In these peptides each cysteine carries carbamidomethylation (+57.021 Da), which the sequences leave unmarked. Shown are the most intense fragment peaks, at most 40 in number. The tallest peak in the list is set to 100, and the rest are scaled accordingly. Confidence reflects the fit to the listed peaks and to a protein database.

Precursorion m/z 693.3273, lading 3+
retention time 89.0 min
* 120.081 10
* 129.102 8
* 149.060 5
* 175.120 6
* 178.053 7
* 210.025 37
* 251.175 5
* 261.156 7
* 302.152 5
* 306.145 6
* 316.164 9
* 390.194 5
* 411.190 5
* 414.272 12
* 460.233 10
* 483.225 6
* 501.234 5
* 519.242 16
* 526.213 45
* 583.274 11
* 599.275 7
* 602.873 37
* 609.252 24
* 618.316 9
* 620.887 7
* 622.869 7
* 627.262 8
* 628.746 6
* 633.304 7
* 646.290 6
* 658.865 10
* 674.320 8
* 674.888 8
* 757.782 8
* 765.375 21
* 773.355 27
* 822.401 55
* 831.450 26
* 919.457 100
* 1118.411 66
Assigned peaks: 120.081 Imm-F | 129.102 y1-H2O | 261.156 y2 | 302.152 PGF internal | 306.145 SFA internal | 316.164 b3-H2O | 390.194 y3 | 411.190 PPDT internal | 460.233 y8++ | 501.234 y4-H2O | 519.242 y4 | 526.213 PPDTD internal | 618.316 y5 | 627.262 PPDTDT internal | 765.375 y6 | 773.355 y14++ | 822.401 y7 | 919.457 y8
Sequence: VSFAQPPDTDTPGFVEENK
Estimated probability: 90%
PTMs: none
Elemental formula: C92H136N22O33
Calculated monoisotopic mass: 2076.9640 Da
Precursor error: -1.9 ppm
Bond coverage: 8 of 18
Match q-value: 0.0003
Residues the ladder does not order: V1-Q5, P6-T11, N18-K19

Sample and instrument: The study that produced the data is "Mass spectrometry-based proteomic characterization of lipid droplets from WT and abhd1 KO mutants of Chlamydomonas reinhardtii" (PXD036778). Sample source (organism): Chlamydomonas reinhardtii. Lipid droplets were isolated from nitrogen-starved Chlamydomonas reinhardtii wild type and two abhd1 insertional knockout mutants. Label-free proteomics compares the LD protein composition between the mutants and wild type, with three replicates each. Experimental condition: material: isolated lipid droplets; treatment: nitrogen starvation; genotype: abhd1-1 knockout. The sample was digested using trypsin. The instrument used was Q Exactive HF.